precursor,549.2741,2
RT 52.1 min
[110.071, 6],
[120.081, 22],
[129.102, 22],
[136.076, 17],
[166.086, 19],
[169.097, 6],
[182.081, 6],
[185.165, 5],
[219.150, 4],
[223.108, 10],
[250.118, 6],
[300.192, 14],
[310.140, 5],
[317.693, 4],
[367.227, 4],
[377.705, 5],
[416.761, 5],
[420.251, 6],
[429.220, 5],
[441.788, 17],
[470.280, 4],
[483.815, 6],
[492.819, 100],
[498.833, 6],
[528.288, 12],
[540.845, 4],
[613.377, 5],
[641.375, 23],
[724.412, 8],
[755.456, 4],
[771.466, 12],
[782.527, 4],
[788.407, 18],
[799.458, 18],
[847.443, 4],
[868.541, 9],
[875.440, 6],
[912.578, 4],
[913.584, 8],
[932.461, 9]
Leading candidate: ARNSVLM(+15.99)SGF [99%]
Share of listed intensity explained: 35%
Backbone bonds with an ion: 6 of 9
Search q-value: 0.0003
Source protein: AMP deaminase 2 (AMPD2, Q01433)
Species: Homo sapiens
Measured neutral mass: 1096.534 Da
Order taken from the database: A1-S4
Peak identities: {"imm. F": 120.081, "y1": 166.086, "y2": 223.108, "int(SVL)": 300.192, "y3": 310.140, "b4": 429.220, "b5": 528.288, "a6": 613.377, "b6": 641.375, "b7-CH4SO": 724.412, "b7": 788.407, "a8": 847.443, "b8": 875.440, "b9": 932.461}

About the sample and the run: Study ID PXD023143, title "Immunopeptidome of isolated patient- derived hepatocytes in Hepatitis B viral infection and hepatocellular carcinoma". The sample derives from Homo sapiens. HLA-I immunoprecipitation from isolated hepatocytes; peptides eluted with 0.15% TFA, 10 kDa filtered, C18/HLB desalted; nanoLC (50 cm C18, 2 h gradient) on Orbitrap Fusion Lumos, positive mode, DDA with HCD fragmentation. Protease digestion: not performed. How were the spectra acquired? On Orbitrap Fusion Lumos, using HCD.